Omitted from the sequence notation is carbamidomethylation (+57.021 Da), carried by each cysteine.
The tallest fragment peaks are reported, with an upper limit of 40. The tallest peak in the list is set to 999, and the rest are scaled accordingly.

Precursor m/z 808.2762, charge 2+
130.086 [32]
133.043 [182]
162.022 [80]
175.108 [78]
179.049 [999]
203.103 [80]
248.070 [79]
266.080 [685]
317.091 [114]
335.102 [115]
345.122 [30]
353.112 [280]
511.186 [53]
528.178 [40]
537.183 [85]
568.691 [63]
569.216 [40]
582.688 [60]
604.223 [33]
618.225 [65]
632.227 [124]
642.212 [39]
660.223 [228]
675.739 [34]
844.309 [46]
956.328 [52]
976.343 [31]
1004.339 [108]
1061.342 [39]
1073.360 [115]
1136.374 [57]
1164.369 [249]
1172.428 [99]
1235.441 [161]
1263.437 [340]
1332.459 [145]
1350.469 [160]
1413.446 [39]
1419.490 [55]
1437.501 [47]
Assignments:
ion	m/z
imm C(cam)	133.04
a2	175.11
y1	179.05
b2	203.10
y2-H2O	248.07
y2	266.08
y3-H2O	335.10
b3-H2O	345.12
y3	353.11
b9++	582.69
internal-PSCCV	604.22
b10++	632.23
b5-H2O	642.21
b5	660.22
b11++	675.74
b7	844.31
y8	956.33
a8	976.34
b8	1004.34
a9	1136.37
b9	1164.37
a10	1235.44
b10	1263.44
b11-H2O	1332.46
b11	1350.47
y11	1413.45
b12-H2O	1419.49
b12	1437.50
Ranked matches:
#1 TTCCHPSCCVSSC, 99%
Mods: only the fixed ones
Theoretical neutral mass: 1614.5353 Da
Explained intensity: 85%
Bonds covered: 8 of 12
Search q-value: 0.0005
Precursor neutral mass: 1614.538 Da

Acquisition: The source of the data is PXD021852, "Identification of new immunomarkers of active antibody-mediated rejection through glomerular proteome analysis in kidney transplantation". Organism: Homo sapiens. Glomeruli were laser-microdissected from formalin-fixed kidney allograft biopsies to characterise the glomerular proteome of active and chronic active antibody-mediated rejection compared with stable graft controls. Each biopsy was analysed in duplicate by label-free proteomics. Sample conditions: material: laser-microdissected glomeruli from FFPE kidney allograft biopsy. Cleavage enzyme: trypsin. The spectra were recorded on Orbitrap Fusion Lumos.